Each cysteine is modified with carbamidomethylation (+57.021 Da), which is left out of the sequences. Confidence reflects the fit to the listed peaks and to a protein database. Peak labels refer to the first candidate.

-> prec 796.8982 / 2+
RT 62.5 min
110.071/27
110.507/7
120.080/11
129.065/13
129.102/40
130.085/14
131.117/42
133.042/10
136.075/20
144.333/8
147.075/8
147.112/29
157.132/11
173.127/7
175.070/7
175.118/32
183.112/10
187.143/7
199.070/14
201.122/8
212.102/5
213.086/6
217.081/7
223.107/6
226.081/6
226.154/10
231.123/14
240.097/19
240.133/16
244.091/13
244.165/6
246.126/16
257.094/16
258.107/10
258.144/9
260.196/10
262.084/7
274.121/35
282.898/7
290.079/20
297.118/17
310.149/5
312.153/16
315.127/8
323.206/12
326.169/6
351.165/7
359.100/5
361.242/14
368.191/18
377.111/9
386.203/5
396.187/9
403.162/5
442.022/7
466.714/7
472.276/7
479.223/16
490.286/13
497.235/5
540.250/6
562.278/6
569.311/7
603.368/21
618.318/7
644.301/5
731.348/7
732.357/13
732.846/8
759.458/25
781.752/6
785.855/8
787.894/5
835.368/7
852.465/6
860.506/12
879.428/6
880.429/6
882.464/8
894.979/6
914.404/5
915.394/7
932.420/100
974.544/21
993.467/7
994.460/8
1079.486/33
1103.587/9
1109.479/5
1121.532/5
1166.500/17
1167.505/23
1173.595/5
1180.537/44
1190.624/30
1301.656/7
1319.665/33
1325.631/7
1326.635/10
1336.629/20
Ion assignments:
129.102	y1-H2O
130.085	y1-NH3
133.042	Imm-C(cam)
147.112	y1
240.133	int(TGV-H2O)
246.126	a2
258.144	int(TGV)
260.196	y2
274.121	b2
359.100	int(CES-H2O)
361.242	y3
377.111	int(CES)
403.162	b3
472.276	y4-H2O
490.286	y4
603.368	y5
731.348	y13-H2O++
759.458	y7
787.894	precursor-H2O++
860.506	y8
974.544	y9
1103.587	y10
1173.595	y11-NH3
1190.624	y11
1301.656	y12-H2O
1319.665	y12
Best match: LCESENTGVIETIK
Reliability: 99%
Mods: only the fixed ones; Molecular formula: C66H113N17O26S; Calculated mass: 1591.7763 Da; Matched intensity: 31%; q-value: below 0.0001; From protein: Tetratricopeptide repeat domain 39C (TTC39C, A0A671YRP0); Residues: 91-104; Species: Sparus aurata; Order taken from the database: L1-C2, G8-V9

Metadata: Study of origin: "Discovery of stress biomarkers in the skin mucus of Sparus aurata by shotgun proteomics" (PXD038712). Origin (species): Sparus aurata. Sample details: material: skin mucus; treatment: hypoxia. Cleavage enzyme: trypsin. Source instrument: Q Exactive.